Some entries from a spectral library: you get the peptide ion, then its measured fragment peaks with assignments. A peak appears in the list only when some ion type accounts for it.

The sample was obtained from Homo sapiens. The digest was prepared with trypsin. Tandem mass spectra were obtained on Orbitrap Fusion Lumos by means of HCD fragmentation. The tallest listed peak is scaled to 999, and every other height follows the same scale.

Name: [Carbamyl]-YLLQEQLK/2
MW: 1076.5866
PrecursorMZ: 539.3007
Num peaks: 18
129.102 163 y1-H2O
136.076 432 imm. Y
147.113 96 y1
179.081 699 a1
207.076 455 b1
260.196 67 y2
320.160 334 b2
371.192 66 LQE internal
371.228 87 y3-NH3
379.723 58 y6^2+
388.255 76 y3
499.250 59 LQEQ internal
517.297 225 y4
627.344 100 y5-H2O
628.329 162 y5-NH3
645.355 450 y5
758.439 999 y6
871.522 428 y7
Certainty: 85%

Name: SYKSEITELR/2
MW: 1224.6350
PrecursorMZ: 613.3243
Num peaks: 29
136.076 39 imm. Y
175.119 91 y1
216.134 28 KS internal
223.107 304 a2
251.102 46 b2
288.203 132 y2
292.165 46 YK internal
361.187 17 b3-H2O
379.197 29 b3
417.245 19 y3
448.219 20 b4-H2O
458.261 15 KSEI internal
466.229 65 b4
479.271 42 y8-H2O^2+
479.763 60 y8-NH3^2+
488.277 491 y8^2+
518.293 131 y4
569.808 76 y9^2+
577.261 16 b5-H2O
595.271 30 b5
604.319 76 precursor-H2O^2+
631.376 155 y5
708.355 37 b6
760.419 215 y6
829.440 61 y7-H2O
847.451 999 y7
938.444 28 b8
957.534 15 y8-H2O
975.545 316 y8
Certainty: 99%